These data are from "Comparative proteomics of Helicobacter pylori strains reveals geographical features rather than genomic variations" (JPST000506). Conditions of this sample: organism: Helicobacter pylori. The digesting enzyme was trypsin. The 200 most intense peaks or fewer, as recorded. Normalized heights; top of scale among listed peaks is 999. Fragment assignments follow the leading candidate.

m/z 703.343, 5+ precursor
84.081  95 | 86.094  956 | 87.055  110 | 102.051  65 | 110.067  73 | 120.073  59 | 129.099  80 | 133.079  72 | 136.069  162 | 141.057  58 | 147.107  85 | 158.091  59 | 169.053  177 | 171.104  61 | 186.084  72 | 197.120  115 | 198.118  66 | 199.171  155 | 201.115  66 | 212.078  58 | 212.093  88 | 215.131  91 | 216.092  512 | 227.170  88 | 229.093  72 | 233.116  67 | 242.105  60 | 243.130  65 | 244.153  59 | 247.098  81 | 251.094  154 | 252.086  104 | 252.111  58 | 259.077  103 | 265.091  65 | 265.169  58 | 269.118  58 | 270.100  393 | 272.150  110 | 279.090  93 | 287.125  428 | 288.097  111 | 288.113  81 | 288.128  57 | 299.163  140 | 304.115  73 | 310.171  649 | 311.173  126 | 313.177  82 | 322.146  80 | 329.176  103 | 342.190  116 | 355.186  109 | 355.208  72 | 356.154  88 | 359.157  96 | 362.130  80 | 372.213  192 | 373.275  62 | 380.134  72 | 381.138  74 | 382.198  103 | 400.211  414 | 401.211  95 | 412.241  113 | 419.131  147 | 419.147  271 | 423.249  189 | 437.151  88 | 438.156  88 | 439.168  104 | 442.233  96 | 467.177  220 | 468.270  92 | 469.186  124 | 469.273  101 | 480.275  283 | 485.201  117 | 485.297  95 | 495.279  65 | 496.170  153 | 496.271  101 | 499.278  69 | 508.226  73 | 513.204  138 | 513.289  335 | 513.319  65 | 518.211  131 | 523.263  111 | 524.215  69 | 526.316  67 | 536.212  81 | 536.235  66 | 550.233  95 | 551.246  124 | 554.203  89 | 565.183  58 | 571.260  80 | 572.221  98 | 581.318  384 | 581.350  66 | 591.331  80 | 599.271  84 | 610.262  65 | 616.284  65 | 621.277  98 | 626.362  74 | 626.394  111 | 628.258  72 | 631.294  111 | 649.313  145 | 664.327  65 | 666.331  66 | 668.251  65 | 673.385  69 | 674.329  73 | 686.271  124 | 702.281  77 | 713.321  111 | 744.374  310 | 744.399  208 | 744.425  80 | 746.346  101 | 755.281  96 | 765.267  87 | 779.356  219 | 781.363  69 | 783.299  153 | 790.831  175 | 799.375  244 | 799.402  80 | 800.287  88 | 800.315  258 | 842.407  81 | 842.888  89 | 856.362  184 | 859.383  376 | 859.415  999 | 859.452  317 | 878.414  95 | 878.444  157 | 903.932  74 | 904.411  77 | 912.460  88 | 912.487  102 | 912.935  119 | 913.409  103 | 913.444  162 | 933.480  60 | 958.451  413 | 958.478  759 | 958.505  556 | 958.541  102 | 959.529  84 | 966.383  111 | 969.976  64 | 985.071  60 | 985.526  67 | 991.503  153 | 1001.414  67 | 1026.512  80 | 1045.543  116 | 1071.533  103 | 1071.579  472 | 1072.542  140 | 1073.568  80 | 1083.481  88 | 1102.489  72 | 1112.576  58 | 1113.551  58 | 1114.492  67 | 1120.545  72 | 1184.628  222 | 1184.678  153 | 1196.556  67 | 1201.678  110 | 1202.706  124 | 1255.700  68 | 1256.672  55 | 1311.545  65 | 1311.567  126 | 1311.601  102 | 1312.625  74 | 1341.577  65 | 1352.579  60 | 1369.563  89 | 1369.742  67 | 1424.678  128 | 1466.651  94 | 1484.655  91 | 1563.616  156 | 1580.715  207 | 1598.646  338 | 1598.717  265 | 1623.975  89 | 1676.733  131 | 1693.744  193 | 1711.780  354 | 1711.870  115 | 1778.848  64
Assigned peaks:
* 84.081 = imm(K-NH3)
* 86.094 = imm(L/I)
* 87.055 = imm(N)
* 102.051 = imm(E)
* 129.099 = y1-H2O
* 147.107 = y1
* 216.092 = a2
* 310.171 = y2
* 311.173 = int(ITN-H2O)
* 329.176 = int(ITN)
* 400.211 = int(ITNA)
* 401.211 = int(ITNA) M+1
* 423.249 = y3
* 442.233 = int(PSKE)
* 480.275 = y4
* 571.260 = int(PSKEE)
* 572.221 = b5-H2O
* 581.318 = y5
* 744.399 = y6
* 842.407 = y7-NH3
* 859.415 = y7
* 958.478 = y8
* 1071.579 = y9
* 1072.542 = b19++
* 1120.545 = b20-H2O++
* 1184.678 = y10
* 1255.700 = y11
* 1369.742 = y12
* 1466.651 = b26++
Ranking:
1. [+57.0215]-EGMSQSNNPSKEELDLIITNALIVDYTGIYK (outside chance)